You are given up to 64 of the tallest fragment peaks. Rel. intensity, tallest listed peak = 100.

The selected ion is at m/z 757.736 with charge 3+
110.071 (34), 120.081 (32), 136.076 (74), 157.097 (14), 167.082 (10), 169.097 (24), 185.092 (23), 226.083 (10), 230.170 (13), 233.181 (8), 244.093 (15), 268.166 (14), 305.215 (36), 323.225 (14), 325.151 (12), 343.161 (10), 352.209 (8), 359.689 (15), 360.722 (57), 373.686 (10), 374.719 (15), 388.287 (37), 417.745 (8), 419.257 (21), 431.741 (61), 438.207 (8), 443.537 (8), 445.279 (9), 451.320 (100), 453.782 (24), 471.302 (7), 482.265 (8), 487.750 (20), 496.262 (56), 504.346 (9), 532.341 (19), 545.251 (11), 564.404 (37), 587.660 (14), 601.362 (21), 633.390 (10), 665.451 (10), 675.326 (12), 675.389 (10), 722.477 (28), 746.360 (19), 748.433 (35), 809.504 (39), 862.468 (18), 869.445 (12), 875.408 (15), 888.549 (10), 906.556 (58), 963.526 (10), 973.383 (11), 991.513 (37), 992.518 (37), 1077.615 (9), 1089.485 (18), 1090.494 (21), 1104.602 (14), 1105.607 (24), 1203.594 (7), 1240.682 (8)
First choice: (tmtpro)-NLS(ph)FNELYPSGTLK(tmtpro) (very strong, 99%)
Modifications: a TMTpro tag on the N-terminus, phosphorylation on S3 and a TMTpro tag on K14 | Chemical formula: C88[13C]14H162N19[15N]4O32P | Calculated monoisotopic mass: 2270.1845 Da | Bond coverage: 9 of 13 | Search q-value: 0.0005 | Protein match: Protein ELYS (AHCTF1, Q8WYP5) | Position in protein: 1539-1552 | Taxon: Homo sapiens | Residues the ladder does not order: S3-E6, L7-Y8
Peak assignments:
451.320 y1
136.076 immonium Y
906.556 y6
809.504 y5
992.518 b6-H3PO4 isotope
991.513 b6-H3PO4
564.404 y2
305.215 tag ion
748.433 b4-H3PO4
120.081 immonium F
722.477 y4
453.782 y6++
185.092 internal PS
419.257 b1
1090.494 b6 isotope
601.362 b3-H3PO4
532.341 b2
862.468 b5-H3PO4
1089.485 b6
244.093 internal NE
1104.602 b7-H3PO4
157.097 internal PS-CO
226.083 internal NE-H2O
343.161 internal PSGT
167.082 internal PS-H2O
888.549 y6-H2O
665.451 y3
504.346 a2

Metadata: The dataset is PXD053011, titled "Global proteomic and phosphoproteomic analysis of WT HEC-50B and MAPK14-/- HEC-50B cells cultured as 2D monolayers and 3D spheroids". The sample originates from Homo sapiens. Recorded for this sample: strain: HEC-50B; material: cells; time: 12 days culture; extract: phosphopeptides (Fe-NTA enrichment); mixed conditions: wild type and MAPK14 knockout, 2D monolayer and 3D spheroid; fraction: 2. Protease: trypsin. Instrument = Orbitrap Exploris 480; fragmentation = HCD.